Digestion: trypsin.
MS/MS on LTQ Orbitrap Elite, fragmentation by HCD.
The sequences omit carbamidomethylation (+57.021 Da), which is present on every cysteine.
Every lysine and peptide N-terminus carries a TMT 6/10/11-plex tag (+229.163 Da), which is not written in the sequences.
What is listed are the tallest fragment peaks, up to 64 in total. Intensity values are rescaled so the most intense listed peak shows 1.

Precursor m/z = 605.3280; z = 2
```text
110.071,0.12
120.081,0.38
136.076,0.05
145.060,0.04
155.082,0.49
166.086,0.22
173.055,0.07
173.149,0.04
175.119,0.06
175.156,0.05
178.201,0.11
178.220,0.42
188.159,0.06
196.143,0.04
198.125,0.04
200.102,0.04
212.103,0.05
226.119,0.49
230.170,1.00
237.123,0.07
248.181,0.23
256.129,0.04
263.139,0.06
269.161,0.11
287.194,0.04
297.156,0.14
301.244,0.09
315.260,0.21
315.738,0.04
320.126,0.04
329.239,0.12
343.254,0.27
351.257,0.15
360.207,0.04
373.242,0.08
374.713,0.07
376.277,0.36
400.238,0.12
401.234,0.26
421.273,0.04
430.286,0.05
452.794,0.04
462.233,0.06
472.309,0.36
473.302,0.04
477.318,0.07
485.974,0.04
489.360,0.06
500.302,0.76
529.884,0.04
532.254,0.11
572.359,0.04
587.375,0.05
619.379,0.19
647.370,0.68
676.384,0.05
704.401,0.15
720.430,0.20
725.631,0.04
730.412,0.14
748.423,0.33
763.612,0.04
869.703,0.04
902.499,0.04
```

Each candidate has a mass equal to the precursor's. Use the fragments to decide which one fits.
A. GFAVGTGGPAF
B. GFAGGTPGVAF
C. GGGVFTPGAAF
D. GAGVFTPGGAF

C, peptide GGGVFTPGAAF.

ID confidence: 99%
Annotation: 120.081 = F immonium | 166.086 = y1 | 200.102 = internal-GAA | 226.119 = internal-PGA | 230.170 = tag ion | 237.123 = y2 | 256.129 = internal-TPG | 287.194 = b1 | 297.156 = internal-PGAA | 373.242 = a3 | 401.234 = b3 | 462.233 = y5 | 472.309 = a4 | 500.302 = b4 | 619.379 = a5 | 647.370 = b5 | 730.412 = b6-H2O | 748.423 = b6 | 902.499 = b8